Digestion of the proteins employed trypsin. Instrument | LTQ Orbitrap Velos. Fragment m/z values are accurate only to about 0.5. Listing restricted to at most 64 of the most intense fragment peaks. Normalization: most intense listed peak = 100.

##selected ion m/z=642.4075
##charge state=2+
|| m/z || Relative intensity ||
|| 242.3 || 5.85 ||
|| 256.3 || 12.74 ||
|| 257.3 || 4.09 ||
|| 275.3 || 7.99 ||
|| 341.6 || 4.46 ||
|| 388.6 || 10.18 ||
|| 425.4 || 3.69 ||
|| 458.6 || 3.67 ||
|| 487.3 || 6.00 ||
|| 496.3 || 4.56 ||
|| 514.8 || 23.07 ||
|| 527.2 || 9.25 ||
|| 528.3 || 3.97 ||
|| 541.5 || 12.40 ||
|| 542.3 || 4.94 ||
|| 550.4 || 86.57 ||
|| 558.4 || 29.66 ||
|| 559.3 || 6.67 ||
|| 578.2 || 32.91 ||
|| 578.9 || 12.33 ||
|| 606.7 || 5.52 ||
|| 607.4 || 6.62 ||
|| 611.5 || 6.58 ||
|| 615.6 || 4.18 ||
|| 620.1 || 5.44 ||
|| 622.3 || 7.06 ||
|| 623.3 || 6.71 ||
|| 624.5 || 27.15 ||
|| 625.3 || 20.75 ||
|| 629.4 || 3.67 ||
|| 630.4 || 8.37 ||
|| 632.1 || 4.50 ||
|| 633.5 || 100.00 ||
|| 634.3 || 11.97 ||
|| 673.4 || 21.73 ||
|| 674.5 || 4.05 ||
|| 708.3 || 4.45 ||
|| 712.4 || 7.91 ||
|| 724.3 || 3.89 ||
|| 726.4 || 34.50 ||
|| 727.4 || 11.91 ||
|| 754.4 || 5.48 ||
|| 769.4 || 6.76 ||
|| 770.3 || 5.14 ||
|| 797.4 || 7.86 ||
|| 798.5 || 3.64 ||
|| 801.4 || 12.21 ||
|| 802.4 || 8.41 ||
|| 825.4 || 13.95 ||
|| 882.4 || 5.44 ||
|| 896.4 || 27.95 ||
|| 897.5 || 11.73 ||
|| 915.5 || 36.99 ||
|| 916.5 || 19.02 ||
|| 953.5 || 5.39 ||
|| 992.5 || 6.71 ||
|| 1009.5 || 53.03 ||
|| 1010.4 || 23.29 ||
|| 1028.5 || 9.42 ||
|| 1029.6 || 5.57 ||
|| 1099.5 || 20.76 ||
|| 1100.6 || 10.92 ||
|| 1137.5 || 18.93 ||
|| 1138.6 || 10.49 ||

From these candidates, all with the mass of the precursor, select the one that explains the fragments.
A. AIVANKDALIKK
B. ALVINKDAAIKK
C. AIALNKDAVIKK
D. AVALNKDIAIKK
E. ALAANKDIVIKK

Option C. Matched fragment ions of the b and y series: 9 for A, 10 for B, 20 for C, 9 for D and 13 for E.

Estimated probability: 0.99
Assignments: y2 = 275.3, y4 = 487.3, y5 = 558.4, y6 = 673.4, y7 = 801.4, y8 = 915.5, y9 = 1028.5, y9(2+) = 514.8, y10 = 1099.5, y10(2+) = 550.4, b3 = 256.3, b6 = 611.5, b7 = 726.4, b8 = 797.4, b9 = 896.4, b10 = 1009.5, b11 = 1137.5, b7-H2O = 708.3, b10-NH3 = 992.5, a8 = 769.4, p-H2O(2+) = 633.5, y5 13C = 559.3, y6 13C = 674.5, b7 13C = 727.4, b8 13C = 798.5, b9 13C = 897.5, y8 13C = 916.5, b10 13C = 1010.4, y9 13C = 1029.6, y10 13C = 1100.6, b11 13C = 1138.6